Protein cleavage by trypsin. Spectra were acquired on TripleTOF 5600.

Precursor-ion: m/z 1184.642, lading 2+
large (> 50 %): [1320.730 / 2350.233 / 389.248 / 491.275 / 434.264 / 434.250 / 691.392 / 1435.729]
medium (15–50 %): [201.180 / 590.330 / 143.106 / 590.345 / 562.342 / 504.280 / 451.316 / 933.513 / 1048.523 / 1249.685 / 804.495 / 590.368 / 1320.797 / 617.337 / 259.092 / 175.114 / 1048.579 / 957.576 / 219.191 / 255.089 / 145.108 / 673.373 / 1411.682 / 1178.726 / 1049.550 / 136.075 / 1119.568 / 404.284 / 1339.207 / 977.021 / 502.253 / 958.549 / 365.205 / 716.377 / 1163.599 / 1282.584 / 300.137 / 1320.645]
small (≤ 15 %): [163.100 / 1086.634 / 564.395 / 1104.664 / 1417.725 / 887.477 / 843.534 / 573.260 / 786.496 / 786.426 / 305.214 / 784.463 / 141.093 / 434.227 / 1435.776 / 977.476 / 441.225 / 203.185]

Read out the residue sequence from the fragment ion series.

With m/z 1184.642 and charge 2+, the precursor has a neutral mass of 2367.269 Da.

y ions in order from the C-terminus, measured from water plus a proton (19.018):
y 389.248: +370.230 = a stretch of undetermined residues
y 504.280: +115.032 = D
y 843.534: +339.254 = a stretch of undetermined residues
y 957.576: +114.042 = N
y 1086.634: +129.058 = E
y 1249.685: +163.051 = Y
y 1320.730: +71.045 = A
What remains between the final y ion and the whole peptide (MH+)? 1047.55 = a stretch of undetermined residues

b series, N-terminal end first, starting from the mass of a proton (1.007):
b1 434.250: +433.243 = E with the terminal +304.21
b2 491.275: +57.025 = G
b3 590.345: +99.070 = V
b4 691.392: +101.047 = T
b6 933.513: +242.121 = a gap, perhaps E + L/I, or N + Q
b8 1119.568: +186.055 = a gap, perhaps A + D, or E + G
b10 1411.682: +292.114 = a gap, perhaps E + Y

b 933.513 plus y 1320.730 differs from the neutral mass plus two protons by 115.04 = D

The steps fix (+304.21)-EGVT<242.121>DAYEN<339.254>D<370.230>, where a mass stands for residues that they leave open.

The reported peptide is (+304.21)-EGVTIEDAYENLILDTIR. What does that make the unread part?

- IE: calculated 242.127, observed 242.121
- LIL: calculated 339.252, observed 339.254
- TIR: calculated 370.233, observed 370.230
Total: 2367.248 Da calculated, 2367.269 Da from the precursor.

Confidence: very high, 99%
Annotated peaks: 136.08 immonium Y | 305.21 cleaved tag | 389.25 y3 | 434.25 b1 | 491.28 b2 | 504.28 y4 | 562.34 a3 | 590.35 b3 | 673.37 b4-H2O | 691.39 b4 | 843.53 y7 | 933.51 b6 | 957.58 y8 | 1086.63 y9 | 1119.57 b8 | 1249.69 y10 | 1320.73 y11 | 1411.68 b10 | 1417.73 y12-H2O | 1435.73 y12